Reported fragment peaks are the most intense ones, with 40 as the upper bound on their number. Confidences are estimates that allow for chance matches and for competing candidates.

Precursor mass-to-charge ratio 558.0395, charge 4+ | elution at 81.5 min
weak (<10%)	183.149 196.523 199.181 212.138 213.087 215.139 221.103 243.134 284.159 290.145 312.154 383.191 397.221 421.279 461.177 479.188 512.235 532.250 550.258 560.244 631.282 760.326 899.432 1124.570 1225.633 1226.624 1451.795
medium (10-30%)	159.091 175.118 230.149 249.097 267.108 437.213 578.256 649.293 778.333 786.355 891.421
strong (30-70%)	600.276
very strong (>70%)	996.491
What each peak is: 175.118 (y1 +R), 290.145 (y2 +D), 437.213 (y3 +F), 600.276 (y4 +Y), 786.355 (y5 +W), 899.432 (y6 +I), 996.491 (y7 +P), 1225.633 (y9 +TK), 1451.795 (y11 +LL), 267.108 (b2 +EH), 479.188 (b4 +PD), 578.256 (b5 +V), 649.293 (b6 +A), 778.333 (b7 +E), 891.421 (b8 +L), 249.097 (b2-18), 461.177 (b4-18), 560.244 (b5-18), 631.282 (b6-18), 760.326 (b7-18), 550.258 (a5), 212.138 (internal TK-18), 213.087 (internal PD), 215.139 (internal LT), 230.149 (internal TK), 243.134 (internal EL), 312.154 (internal PDV), 383.191 (internal PDVA), 397.221 (internal PIW), 512.235 (internal PDVAE), 159.091 (Imm-W)
Call: EHPDVAELLTKPIWYFDR
Certainty: almost certain
Theoretical neutral mass: 2228.1266 Da
Error: +1.0 ppm
Share of listed intensity explained: 91%
Cleavages seen: 14 of 17
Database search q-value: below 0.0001
Species: Sordaria macrospora
Measured neutral mass: 2228.129 Da
Order taken from the database: E1-H2, P3-D4, T10-K11

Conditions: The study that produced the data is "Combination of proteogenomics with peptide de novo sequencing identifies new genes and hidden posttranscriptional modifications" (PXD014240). The sample was obtained from Sordaria macrospora. Cleavage enzyme: trypsin.